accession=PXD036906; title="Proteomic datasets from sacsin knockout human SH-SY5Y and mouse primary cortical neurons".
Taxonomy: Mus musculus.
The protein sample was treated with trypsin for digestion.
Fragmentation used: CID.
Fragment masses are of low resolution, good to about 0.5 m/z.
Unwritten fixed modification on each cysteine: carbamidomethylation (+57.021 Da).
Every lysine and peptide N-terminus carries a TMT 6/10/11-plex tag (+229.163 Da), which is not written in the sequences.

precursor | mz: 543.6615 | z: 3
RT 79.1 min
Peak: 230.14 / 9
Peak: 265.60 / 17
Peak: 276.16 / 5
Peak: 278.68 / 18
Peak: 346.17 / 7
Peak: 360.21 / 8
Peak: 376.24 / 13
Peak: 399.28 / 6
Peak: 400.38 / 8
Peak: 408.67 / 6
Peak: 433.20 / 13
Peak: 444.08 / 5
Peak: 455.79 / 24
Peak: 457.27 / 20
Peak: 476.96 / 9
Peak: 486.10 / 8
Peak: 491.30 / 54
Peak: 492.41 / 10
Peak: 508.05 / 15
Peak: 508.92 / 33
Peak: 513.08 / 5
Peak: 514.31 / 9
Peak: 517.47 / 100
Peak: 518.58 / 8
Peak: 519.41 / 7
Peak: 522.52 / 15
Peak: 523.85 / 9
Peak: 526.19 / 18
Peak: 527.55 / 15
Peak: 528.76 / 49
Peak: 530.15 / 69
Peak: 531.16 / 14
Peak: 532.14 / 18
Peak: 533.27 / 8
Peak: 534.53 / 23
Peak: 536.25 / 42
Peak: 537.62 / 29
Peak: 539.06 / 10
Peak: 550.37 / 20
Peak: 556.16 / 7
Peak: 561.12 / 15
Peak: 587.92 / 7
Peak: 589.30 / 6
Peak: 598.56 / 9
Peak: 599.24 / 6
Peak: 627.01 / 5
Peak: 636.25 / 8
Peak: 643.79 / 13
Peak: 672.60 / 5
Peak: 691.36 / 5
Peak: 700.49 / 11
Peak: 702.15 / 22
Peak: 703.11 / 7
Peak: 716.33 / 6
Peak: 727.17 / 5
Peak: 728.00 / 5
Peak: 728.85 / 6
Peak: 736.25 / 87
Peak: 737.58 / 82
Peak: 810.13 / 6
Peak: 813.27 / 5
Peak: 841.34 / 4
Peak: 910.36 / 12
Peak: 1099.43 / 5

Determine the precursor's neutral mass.
Multiplying (m/z − 1.00728) by 3 gives a neutral mass of 1627.963 Da.

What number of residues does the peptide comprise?
It has 10 residues.

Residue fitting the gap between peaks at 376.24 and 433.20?
A difference of 56.96 is observed; it matches glycine (G), residue mass 57.02.

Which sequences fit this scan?
  LGRYPPWPGK: almost certain

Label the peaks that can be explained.
376.24 → y1
433.20 → y2
530.15 → y3
265.60 → y3^2
716.33 → y4
910.36 → y6
455.79 → y6^2
643.79 → y9^2
278.68 → b3^2
360.21 → b4^2
408.67 → b5^2
457.27 → b6^2
1099.43 → b7
550.37 → b7^2
531.16 → y3 13C

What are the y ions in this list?
y1, y2, y3, y4, y6 and y9.

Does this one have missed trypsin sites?
1, on the C-terminal side of R3.

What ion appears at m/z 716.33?
m/z 716.33 is y4: the last 4 residues (WPGK), charge 1+.